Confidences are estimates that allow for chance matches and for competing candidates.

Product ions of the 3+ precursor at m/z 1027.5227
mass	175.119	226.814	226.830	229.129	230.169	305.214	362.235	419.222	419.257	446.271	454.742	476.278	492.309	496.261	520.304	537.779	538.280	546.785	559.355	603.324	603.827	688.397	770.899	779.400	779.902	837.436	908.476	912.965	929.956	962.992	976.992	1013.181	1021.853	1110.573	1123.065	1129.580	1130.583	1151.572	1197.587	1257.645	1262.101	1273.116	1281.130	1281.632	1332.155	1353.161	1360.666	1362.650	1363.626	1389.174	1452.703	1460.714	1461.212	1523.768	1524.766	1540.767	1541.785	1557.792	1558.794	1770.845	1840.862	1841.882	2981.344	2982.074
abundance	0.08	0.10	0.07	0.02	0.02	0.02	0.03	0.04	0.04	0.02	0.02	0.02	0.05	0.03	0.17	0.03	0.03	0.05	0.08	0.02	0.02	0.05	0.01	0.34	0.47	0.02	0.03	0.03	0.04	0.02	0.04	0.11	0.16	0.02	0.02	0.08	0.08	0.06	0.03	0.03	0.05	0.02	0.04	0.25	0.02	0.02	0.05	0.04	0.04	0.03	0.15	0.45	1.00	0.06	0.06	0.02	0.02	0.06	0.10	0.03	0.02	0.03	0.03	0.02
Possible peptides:
- [+304.2071]-GGTPYGATTIAGGDGSRQPSQEELSIAR (confidence 0.90)
Elemental formula: C123[13C]7H211N37[15N]2O47
Monoisotopic mass: 3079.5495 Da
Error: -1.1 ppm
Share of listed intensity explained: 42%
Cleavages seen: 13 of 27
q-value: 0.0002
Precursor neutral mass: 3079.546 Da
Residues the ladder does not order: P4-G6, I10-D14, G15-R17, P19-E22, S25-A27
Fragment annotation:
y(1): 175.119
y(4): 446.271
y(5): 559.355
y(6): 688.397
y(10): 1129.580
y(11): 1257.645
y(14): 1557.792
y(14)²⁺: 779.400
y(25)²⁺: 1281.130
b(1): 362.235
b(2): 419.257
b(3): 520.304
b(6): 837.436
b(7): 908.476
b(9): 1110.573
b(14): 1523.768
y(2)-NH3: 229.129
y(14)-NH3: 1540.767
y(18)-NH3: 1840.862
y(19)-H2O²⁺: 976.992
b(25)-NH3²⁺: 1353.161
a(3): 492.309
precursor-NH3³⁺: 1021.853
intact tag: 305.214
y(14)²⁺ M+1: 779.902
y(10) M+1: 1130.583
b(14) M+1: 1524.766
y(14) M+1: 1558.794

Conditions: The digesting enzyme was trypsin. Spectra from Orbitrap Fusion Lumos.